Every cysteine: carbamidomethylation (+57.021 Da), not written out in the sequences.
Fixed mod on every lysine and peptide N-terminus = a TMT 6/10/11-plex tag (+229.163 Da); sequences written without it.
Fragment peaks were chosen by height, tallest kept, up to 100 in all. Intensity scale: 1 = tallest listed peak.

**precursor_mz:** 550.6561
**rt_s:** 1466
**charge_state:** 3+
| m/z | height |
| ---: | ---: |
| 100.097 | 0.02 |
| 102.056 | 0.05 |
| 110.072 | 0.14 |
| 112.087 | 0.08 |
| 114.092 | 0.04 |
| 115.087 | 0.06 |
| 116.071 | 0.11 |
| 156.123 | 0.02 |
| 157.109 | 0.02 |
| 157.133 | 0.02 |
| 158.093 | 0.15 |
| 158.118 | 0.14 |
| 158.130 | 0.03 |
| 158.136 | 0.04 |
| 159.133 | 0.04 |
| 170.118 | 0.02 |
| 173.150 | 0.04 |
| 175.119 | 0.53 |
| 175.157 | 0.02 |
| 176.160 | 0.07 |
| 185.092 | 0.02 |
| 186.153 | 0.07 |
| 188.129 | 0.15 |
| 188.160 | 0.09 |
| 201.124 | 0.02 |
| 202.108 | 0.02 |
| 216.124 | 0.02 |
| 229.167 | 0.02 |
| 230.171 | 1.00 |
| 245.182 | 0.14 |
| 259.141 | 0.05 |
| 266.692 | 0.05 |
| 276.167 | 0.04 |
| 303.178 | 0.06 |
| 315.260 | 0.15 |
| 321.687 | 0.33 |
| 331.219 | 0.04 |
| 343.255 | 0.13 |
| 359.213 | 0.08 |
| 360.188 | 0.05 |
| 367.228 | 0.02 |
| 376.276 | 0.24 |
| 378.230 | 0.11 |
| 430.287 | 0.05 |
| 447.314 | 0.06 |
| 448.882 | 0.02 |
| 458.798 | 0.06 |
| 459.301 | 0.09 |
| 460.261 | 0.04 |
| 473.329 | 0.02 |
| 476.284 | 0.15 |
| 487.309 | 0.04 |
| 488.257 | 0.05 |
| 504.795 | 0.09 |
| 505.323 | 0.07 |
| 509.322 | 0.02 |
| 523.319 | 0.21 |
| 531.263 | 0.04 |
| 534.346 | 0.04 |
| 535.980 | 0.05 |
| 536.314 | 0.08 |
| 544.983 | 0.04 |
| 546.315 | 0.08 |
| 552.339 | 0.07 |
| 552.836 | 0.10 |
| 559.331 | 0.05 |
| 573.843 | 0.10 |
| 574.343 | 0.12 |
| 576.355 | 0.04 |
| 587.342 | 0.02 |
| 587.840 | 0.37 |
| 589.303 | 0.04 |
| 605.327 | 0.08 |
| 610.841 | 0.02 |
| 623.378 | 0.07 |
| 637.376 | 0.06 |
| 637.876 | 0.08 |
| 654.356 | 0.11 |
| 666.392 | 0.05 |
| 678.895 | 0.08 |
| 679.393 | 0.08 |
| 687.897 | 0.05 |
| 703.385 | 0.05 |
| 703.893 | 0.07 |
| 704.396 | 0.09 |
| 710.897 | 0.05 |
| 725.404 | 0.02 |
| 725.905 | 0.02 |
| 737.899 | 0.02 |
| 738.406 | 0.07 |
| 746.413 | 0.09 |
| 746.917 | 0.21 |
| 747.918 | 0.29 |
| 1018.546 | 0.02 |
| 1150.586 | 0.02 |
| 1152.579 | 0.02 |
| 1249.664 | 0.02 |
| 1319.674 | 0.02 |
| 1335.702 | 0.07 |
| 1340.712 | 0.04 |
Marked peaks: 175.12 y1 +R | 276.17 y2 +T | 476.28 y4 +VT | 605.33 y5 +E | 546.32 y7++ +KE | 610.84 y8++ +E | 654.36 y9++ +S | 343.26 b1 +I | 430.29 b2 +S | 559.33 b3 +E | 458.80 b4++ +K | 523.32 b5++ +E | 587.84 b6++ +E | 637.38 b7++ +V | 687.90 b8++ +T | 157.11 y1-H2O | 158.09 y1-NH3 | 259.14 y2-NH3 | 360.19 y3-NH3 | 678.90 b8-H2O++ | 315.26 a1 | 544.98 parent-NH3+++ | 574.34 int. SEK | 703.39 int. SEKE | 102.06 imm. E | 112.09 imm. R-NH3 | 230.17 tag ion | 637.88 b7++ 13C | 679.39 b8-H2O++ 13C
Call: ISEKEEVTTR (99%)
Mods: only the fixed ones
Monoisotopic mass: 1648.9401 Da
Error: +3.8 ppm
Matched intensity: 46%
From protein: Lamin-B2 (Lmnb2, P21619)
Location: 56-65
Precursor neutral mass: 1648.946 Da

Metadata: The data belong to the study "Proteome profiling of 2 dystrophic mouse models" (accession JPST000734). Species of origin: Mus musculus. Cleaved with trypsin. MS2 spectra: HCD, acquired on Q Exactive.